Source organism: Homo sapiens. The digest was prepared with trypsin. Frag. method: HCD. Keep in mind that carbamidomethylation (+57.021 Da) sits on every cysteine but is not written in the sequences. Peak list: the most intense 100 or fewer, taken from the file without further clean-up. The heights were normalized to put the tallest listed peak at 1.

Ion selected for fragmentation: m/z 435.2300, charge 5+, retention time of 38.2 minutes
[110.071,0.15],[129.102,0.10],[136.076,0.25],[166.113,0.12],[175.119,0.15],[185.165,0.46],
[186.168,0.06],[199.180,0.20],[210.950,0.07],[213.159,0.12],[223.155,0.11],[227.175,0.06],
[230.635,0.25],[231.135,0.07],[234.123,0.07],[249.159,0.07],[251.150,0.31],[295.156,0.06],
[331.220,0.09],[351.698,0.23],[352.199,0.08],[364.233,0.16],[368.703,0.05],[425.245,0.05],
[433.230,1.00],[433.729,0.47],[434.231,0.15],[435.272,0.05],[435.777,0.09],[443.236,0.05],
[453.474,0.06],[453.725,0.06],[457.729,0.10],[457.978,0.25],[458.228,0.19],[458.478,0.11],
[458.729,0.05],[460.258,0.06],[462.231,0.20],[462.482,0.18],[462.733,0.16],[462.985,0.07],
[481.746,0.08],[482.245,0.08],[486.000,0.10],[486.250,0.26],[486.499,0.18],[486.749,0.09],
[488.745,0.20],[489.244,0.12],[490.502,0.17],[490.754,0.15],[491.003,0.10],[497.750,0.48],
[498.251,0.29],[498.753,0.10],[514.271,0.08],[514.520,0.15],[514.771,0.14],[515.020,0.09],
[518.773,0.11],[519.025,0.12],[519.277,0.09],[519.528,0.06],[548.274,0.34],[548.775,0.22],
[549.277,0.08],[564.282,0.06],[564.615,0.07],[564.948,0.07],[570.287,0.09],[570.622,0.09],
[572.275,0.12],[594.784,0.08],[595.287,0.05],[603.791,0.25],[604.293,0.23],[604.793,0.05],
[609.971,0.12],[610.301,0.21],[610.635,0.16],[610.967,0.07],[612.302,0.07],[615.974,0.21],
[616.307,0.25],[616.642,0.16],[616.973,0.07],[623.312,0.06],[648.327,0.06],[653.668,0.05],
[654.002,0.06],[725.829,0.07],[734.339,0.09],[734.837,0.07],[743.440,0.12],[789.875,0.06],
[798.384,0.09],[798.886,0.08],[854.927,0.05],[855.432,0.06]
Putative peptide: VILHLKEDQTEYLEERR with an M+1 precursor
Confidence: fairly confident
PTMs: none; Chemical formula: C95H155N27O31; Calculated mass: 2170.1382 Da; Explained intensity: 63%; Precursor neutral mass: 2171.114 Da (M+1 peak)
Explained peaks: 175.119 y1, 331.220 y2, 166.113 y2^2+, 460.258 y3, 230.635 y3^2+, 295.156 y4^2+, 351.698 y5^2+, 433.230 y6^2+, 497.750 y7^2+, 548.274 y8^2+, 612.302 y9^2+, 734.339 y11^2+, 798.384 y12^2+, 854.927 y13^2+, 570.287 y13^3+, 615.974 y14^3+, 653.668 y15^3+, 213.159 b2, 443.236 y3-NH3, 572.275 y4-NH3, 488.745 y7-H2O^2+, 603.791 y9-NH3^2+, 725.829 y11-NH3^2+, 789.875 y12-NH3^2+, 185.165 a2, 199.180 IL-CO internal, 223.155 LH-CO internal, 227.175 IL internal, 251.150 LH internal, 364.233 ILH internal, 110.071 H immonium, 136.076 Y immonium, 186.168 a2 isotope, 231.135 y3^2+ isotope, 352.199 y5^2+ isotope, 433.729 y6^2+ isotope, 434.231 y6^2+ 2nd isotope, 489.244 y7-H2O^2+ isotope, 498.251 y7^2+ isotope, 498.753 y7^2+ 2nd isotope, 548.775 y8^2+ isotope, 549.277 y8^2+ 2nd isotope, 570.622 y13^3+ isotope, 604.293 y9-NH3^2+ isotope, 604.793 y9-NH3^2+ 2nd isotope, 616.307 y14^3+ isotope, 616.642 y14^3+ 2nd isotope, 616.973 y14^3+ 3rd isotope, 654.002 y15^3+ isotope, 734.837 y11^2+ isotope, 798.886 y12^2+ isotope, 855.432 y13^2+ isotope